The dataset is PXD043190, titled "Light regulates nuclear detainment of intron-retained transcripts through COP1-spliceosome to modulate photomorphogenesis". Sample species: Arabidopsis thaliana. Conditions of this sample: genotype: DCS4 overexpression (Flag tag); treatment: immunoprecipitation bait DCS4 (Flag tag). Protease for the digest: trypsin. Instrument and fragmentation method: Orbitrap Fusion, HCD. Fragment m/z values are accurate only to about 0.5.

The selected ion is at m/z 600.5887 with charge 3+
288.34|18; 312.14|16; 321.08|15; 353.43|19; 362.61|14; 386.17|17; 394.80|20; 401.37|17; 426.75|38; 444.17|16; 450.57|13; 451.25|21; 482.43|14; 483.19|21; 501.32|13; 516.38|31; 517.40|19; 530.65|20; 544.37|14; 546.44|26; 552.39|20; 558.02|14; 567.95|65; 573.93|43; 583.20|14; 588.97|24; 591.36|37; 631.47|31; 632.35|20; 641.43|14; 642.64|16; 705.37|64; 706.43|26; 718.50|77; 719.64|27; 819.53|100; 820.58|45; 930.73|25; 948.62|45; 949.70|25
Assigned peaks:
ion	m/z
y2+	288.34
y3+	401.37
y4+	516.38
y5+	631.47
y6+	718.50
y7+	819.53
y8+	948.62
b4+	444.17
b5+	591.36
b6+	705.37
b6++	353.43
b7++	426.75
b8-H2O++	482.43
b6+ isotope	706.43
y6+ isotope	719.64
y7+ isotope	820.58
y8+ isotope	949.70
Peptide: RGDDM[Oxidation]NM[Oxidation]ETSDDLIR - 0.99
Modified residues: oxidation on M5 and oxidation on M7
Molecular formula: C68H114N22O31S2
Calculated mass: 1798.7462 Da
Error: -1.1 ppm
Matched intensity: 57%
Backbone bonds with an ion: 10 of 14
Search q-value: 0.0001
Measured neutral mass: 1798.744 Da
Stretches of unproven order: R1-D4, I14-R15